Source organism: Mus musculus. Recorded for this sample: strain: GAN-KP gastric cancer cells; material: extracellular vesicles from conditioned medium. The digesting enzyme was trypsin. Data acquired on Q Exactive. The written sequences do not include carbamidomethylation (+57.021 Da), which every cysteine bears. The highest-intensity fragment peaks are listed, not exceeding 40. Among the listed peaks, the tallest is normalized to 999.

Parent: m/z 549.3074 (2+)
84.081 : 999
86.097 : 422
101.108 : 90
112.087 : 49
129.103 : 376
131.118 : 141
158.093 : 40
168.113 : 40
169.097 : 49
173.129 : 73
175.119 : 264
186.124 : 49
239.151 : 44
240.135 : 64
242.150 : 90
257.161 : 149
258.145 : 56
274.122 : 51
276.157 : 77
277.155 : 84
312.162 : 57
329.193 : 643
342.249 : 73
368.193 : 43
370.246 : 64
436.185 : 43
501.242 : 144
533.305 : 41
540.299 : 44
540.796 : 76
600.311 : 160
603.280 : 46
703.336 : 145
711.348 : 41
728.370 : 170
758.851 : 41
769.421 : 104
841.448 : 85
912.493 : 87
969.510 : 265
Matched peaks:
175.119 → y1
329.193 → y3
501.242 → y5
600.311 → y6
728.370 → y7
841.448 → y8
912.493 → y9
969.510 → y10
186.124 → b2
257.161 → b3
370.246 → b4
769.421 → b8
158.093 → y1-NH3
711.348 → y7-NH3
168.113 → b2-H2O
169.097 → b2-NH3
239.151 → b3-H2O
240.135 → b3-NH3
101.108 → a1
342.249 → a4
540.299 → prec-H2O^2+
540.796 → prec-NH3^2+
242.150 → internal-LQ
84.081 → K-NH3 immonium
86.097 → L/I immonium
112.087 → R-NH3 immonium
Suggested sequence: KGALQVGDGPR
Match probability: 99%
Other possibilities: n/a
Precursor error: +1.2 ppm
Share of listed intensity explained: 77%
Cleavages seen: 8 of 10
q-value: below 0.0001
Precursor neutral mass: 1096.600 Da
Residues the ladder does not order: G7-D8, G9-P10